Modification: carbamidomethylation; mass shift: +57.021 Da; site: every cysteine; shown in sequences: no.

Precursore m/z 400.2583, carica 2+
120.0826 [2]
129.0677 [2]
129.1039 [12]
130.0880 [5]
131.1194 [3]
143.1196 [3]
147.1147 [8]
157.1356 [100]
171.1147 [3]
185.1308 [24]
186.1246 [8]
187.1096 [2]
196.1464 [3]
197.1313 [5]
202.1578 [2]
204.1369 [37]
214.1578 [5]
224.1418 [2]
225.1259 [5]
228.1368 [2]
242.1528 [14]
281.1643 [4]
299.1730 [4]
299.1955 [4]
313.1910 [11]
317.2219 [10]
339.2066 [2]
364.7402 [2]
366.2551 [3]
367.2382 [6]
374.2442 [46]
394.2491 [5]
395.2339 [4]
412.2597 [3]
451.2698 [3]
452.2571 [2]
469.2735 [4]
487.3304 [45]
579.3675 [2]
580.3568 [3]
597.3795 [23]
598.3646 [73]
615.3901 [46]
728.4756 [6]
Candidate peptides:
#1 ALQLGLGK (confidence 99%)
PTMs: none | Elemental formula: C36H66N10O10 | Calculated monoisotopic mass: 798.4963 Da | Mass error: +7.1 ppm | Share of listed intensity explained: 84% | From protein: Urokinase-type plasminogen activator (PLAU, P00749) | Residues: 111-118 | Neutral mass: 798.502 Da | Order taken from the database: none
Assignments:
120.0826 [2] = ?
129.0677 [2] = ?
129.1039 [12] = y1-H2O
130.0880 [5] = y1-NH3
131.1194 [3] = ?
143.1196 [3] = internal LG-CO
147.1147 [8] = y1
157.1356 [100] = a2
171.1147 [3] = internal LG
185.1308 [24] = b2
186.1246 [8] = y2-H2O
187.1096 [2] = y2-NH3
196.1464 [3] = ?
197.1313 [5] = ?
202.1578 [2] = ?
204.1369 [37] = y2
214.1578 [5] = internal LQ-CO
224.1418 [2] = ?
225.1259 [5] = ?
228.1368 [2] = internal GLG
242.1528 [14] = internal LQ
281.1643 [4] = ?
299.1730 [4] = internal QLG
299.1955 [4] = ?
313.1910 [11] = b3
317.2219 [10] = y3
339.2066 [2] = ?
364.7402 [2] = y7++
366.2551 [3] = ?
367.2382 [6] = ?
374.2442 [46] = y4
394.2491 [5] = ?
395.2339 [4] = ?
412.2597 [3] = internal LQLG
451.2698 [3] = ?
452.2571 [2] = ?
469.2735 [4] = ?
487.3304 [45] = y5
579.3675 [2] = ?
580.3568 [3] = ?
597.3795 [23] = ?
598.3646 [73] = y6-NH3
615.3901 [46] = y6
728.4756 [6] = y7

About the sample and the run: Taxonomy: Homo sapiens. The data were collected using HCD fragmentation.